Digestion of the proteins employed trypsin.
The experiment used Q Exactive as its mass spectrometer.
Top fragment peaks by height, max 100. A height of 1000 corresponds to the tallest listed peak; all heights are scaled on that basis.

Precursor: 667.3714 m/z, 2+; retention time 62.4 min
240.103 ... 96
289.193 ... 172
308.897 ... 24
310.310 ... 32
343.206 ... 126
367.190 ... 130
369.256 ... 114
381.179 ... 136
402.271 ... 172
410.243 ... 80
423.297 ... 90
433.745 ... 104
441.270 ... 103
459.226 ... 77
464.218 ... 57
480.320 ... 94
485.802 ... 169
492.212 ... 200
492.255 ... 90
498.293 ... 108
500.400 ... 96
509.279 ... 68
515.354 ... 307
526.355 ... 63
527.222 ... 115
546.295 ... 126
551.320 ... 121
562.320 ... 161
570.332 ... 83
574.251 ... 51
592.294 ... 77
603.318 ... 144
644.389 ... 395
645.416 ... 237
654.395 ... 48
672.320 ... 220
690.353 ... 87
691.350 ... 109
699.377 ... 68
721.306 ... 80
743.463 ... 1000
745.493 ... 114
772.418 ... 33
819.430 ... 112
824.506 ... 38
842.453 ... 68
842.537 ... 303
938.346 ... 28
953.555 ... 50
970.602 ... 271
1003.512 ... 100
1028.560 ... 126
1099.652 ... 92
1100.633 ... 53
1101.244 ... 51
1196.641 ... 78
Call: FSEQVVELLAAK, probability 0.99
Modifications: none
Monoisotopic mass: 1332.7289 Da
Mass error: -0.5 ppm
Bond coverage: 7 of 11
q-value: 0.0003
Protein's organism: Chlamydomonas reinhardtii
Observed mass: 1332.728 Da
Interpreted peaks: y4 402.27, y5 515.35, y6 644.39, y7 743.46, y8 842.54, y9 970.60, y9^2 485.80, y10 1099.65, b4 492.21, b6 690.35, y9-NH3 953.56, b5-NH3 574.25, a4 464.22, internal VVEL 441.27